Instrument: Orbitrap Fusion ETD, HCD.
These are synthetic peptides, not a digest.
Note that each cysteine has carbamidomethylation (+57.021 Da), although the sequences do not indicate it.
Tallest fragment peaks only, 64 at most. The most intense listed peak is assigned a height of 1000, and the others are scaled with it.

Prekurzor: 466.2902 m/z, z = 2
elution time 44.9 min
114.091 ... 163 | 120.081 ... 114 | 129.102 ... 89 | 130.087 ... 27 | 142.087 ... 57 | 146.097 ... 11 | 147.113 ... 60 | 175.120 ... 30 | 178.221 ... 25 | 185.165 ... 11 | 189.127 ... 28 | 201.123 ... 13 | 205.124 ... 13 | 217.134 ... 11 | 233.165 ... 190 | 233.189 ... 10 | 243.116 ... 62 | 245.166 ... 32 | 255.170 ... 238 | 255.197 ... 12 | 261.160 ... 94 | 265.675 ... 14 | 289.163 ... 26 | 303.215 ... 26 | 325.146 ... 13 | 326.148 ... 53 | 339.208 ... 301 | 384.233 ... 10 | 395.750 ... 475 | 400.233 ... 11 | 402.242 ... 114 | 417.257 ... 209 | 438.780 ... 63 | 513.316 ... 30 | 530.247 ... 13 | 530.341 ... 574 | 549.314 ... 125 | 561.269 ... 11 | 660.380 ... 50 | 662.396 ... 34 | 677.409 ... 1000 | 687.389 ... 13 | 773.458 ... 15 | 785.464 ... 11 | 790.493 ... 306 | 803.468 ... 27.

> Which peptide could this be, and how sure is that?
1. (ac)-VIFLNRK | 85%

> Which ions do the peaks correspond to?
y1 (147.113); y2 (303.215); y3 (417.257); y4 (530.341); y4^2+ (265.675); y5 (677.409); y5^2+ (339.208); y6 (790.493); y6^2+ (395.750); b1 (142.087); b2 (255.170); b3 (402.242); b6 (785.464); y1-H2O (129.102); y1-NH3 (130.087); y3-NH3 (400.233); y4-NH3 (513.316); y5-NH3 (660.380); a1 (114.091); internal-IF-CO (233.165); internal-IF (261.160); internal-LNR (384.233); F immonium (120.081)